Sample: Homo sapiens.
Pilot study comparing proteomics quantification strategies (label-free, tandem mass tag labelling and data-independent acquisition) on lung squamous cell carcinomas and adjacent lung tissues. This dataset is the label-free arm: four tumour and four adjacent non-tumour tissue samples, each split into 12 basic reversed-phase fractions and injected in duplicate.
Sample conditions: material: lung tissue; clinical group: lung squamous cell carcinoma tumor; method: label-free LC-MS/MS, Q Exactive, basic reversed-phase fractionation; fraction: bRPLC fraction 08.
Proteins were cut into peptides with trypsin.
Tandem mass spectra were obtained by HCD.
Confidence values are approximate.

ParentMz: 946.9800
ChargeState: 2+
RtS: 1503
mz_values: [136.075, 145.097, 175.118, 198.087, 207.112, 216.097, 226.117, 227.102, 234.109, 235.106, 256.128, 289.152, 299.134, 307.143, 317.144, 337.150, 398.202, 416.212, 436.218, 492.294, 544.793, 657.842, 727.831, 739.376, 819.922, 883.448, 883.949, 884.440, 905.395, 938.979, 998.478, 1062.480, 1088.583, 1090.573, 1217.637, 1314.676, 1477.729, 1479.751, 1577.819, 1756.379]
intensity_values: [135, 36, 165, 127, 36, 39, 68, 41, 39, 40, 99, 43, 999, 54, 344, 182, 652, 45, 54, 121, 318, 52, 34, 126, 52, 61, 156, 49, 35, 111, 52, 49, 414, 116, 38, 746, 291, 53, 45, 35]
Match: [Carbamyl]-TATVYPEPQNKEAFVR
Certainty: 99%
Calculated monoisotopic mass: 1891.9428 Da | Precursor mass error: +1.4 ppm | Share of listed intensity explained: 77% | Backbone bonds with an ion: 8 of 15 | Taxon: Homo sapiens | Precursor neutral mass: 1891.945 Da | Residues whose order the peaks leave open: T1-A2, P8-E12, A13-V15
Assignments:
m/z 136.075: immonium Y
m/z 175.118: y1
m/z 198.087: b2-H2O
m/z 216.097: b2
m/z 226.117: int(PQ)
m/z 227.102: int(PE)
m/z 289.152: a3
m/z 299.134: b3-H2O
m/z 317.144: b3
m/z 398.202: b4-H2O
m/z 416.212: b4
m/z 492.294: y4
m/z 544.793: y9++
m/z 657.842: y11++
m/z 739.376: y12++
m/z 1088.583: y9
m/z 1217.637: y10
m/z 1314.676: y11
m/z 1477.729: y12